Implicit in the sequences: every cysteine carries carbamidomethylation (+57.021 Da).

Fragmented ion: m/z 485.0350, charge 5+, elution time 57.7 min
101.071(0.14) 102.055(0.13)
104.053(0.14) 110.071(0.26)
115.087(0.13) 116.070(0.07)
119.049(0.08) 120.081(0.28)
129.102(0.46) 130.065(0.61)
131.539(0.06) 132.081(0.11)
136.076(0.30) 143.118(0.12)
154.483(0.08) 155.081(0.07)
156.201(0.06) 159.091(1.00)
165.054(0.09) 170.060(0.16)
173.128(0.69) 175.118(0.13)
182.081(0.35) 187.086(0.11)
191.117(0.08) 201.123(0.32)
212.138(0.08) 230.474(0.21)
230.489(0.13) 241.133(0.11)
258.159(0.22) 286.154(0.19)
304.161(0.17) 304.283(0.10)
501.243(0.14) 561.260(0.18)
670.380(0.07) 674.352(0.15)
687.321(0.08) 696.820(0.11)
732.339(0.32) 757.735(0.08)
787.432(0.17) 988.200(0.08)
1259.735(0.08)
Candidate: WVSQWASLAANHTRHDQEER (prob. 90%)
Modifications: none
Theoretical neutral mass: 2420.1370 Da
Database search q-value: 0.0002
Source protein: Centrosomal protein of 170 kDa (CEP170, Q5SW79)
Organism: Homo sapiens
Explained peaks: 101.071 -> imm(Q), 102.055 -> imm(E), 110.071 -> imm(H), 159.091 -> imm(W), 175.118 -> y1, 258.159 -> a2, 286.154 -> b2, 304.161 -> y2, 501.243 -> b4, 561.260 -> y4, 687.321 -> b5, 696.820 -> y11²⁺, 732.339 -> y12²⁺

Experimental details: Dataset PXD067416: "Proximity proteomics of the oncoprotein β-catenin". Sample source (organism): Homo sapiens. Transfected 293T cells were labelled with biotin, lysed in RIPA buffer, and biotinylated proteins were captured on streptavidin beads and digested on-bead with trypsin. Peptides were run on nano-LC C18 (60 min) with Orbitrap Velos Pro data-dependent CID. Conditions of this sample: strain: HEK293T; material: cells, streptavidin pull-down of biotinylated proteins; treatment: biotin; dose: 500 µM biotin; time: 3 h biotin labelling; medium: DMEM with 10% fetal bovine serum. The peptides result from digestion with trypsin. Mass spectrometer LTQ Orbitrap Velos, fragmentation HCD.